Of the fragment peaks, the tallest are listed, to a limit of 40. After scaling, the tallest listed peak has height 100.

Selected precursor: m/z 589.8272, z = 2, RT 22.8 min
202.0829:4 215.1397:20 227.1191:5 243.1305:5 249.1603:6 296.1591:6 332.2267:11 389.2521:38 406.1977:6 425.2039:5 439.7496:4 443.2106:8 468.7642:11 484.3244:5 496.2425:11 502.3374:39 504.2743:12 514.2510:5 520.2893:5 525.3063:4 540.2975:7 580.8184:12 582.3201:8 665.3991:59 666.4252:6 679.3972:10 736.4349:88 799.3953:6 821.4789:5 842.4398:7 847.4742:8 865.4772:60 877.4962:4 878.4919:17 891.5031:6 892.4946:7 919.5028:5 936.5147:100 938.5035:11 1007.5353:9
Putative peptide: EIAEAYLGK(+57.02)K
Probability correct: 70%
Lower-ranked matches: EIAEAYLGKK(+57.02) [5%]
Positional isomers that this scan does not fully resolve.
Observed mass: 1177.640 Da
Annotation under the best match:
ion	m/z
a2	215.1397
b2	243.1305
b3-H2O	296.1591
y2	332.2267
y3	389.2521
b4-H2O	425.2039
b4	443.2106
y8++	468.7642
y4-H2O	484.3244
b5-H2O	496.2425
y4	502.3374
b5	514.2510
y9++	525.3063
parent-H2O++	580.8184
y5	665.3991
y6	736.4349
y7-H2O	847.4742
y7	865.4772
y8-NH3	919.5028
y8	936.5147

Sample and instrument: Sample species: Adineta vaga. Conditions of this sample: material: whole animal soluble protein extract. Digestion of the proteins employed trypsin. Acquisition was done on timsTOF Pro.